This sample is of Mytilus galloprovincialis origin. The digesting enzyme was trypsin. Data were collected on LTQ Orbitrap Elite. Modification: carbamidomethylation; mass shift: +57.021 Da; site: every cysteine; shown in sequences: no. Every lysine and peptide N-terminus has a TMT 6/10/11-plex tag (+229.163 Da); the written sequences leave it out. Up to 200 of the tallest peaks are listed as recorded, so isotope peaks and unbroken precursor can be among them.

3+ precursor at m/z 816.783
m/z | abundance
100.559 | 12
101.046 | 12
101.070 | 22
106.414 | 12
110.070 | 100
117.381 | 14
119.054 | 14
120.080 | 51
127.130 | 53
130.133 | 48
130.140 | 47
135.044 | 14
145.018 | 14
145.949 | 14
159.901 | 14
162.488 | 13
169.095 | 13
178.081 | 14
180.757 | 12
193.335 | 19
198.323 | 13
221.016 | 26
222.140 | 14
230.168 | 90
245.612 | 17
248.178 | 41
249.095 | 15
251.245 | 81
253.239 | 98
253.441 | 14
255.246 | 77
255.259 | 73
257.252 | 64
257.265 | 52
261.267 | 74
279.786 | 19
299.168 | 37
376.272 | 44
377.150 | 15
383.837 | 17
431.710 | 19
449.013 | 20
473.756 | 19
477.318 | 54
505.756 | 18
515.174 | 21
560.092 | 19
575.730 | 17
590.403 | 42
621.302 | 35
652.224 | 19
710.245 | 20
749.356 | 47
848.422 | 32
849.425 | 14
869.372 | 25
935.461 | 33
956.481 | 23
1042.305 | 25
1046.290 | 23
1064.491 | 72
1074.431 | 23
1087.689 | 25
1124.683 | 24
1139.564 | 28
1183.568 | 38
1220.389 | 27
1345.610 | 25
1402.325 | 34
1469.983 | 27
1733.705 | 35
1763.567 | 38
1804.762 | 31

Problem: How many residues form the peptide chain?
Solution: 17 amino acid residues.

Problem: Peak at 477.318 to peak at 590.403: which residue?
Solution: Gap: 113.085 | Match: leucine or isoleucine (L/I) | Residue mass: 113.084

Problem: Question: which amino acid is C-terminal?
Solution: Lysine, i.e. K.

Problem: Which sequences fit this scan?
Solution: DFEQVSEFIHQGLVITK
Conf.: 99%
Lower-ranked matches: none found

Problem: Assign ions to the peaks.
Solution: {"101.070": "immonium Q", "110.070": "immonium H", "120.080": "immonium F", "127.130": "reporter ion", "130.133": "reporter ion", "130.140": "reporter ion", "230.168": "whole tag", "299.168": "int. QGL", "376.272": "y1", "477.318": "y2", "590.403": "y3", "621.302": "b3", "749.356": "b4", "848.422": "b5", "849.425": "b5 isotope", "935.461": "b6", "1064.491": "b7", "1124.683": "y8"}

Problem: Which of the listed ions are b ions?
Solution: b3, b4, b5, b6 and b7.

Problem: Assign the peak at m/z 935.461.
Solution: At m/z 935.461 the ion is b6, which denotes the first 6 residues (DFEQVS), charge 1+.

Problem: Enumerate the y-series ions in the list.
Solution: y1, y2, y3 and y8.